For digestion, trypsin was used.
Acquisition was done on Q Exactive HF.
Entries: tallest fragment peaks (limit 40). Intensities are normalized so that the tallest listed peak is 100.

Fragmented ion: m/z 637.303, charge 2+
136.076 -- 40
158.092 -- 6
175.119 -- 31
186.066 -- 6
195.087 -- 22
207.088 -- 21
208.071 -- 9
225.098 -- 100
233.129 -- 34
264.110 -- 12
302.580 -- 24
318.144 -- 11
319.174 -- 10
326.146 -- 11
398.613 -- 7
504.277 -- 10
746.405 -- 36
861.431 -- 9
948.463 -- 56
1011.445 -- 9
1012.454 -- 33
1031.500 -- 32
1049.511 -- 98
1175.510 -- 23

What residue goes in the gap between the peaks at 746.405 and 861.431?
The separation is 115.026, consistent with aspartate (D) at residue mass 115.027.

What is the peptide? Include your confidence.
SHTSDLEEISR, confident

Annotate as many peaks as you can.
225.098 b2, 1049.511 y9, 948.463 y8, 746.405 y6, 1012.454 b9, 1031.500 y9-H2O, 175.119 y1, 207.088 b2-H2O, 326.146 b3, 504.277 y4, 861.431 y7, 158.092 y1-NH3

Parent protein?
Photosystem I P700 chlorophyll a apoprotein A1 (psaA, A0A1D8DD66), residues 58 to 68 (other genes whose proteins hold it: 2).

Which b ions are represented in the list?
b2, b3 and b9.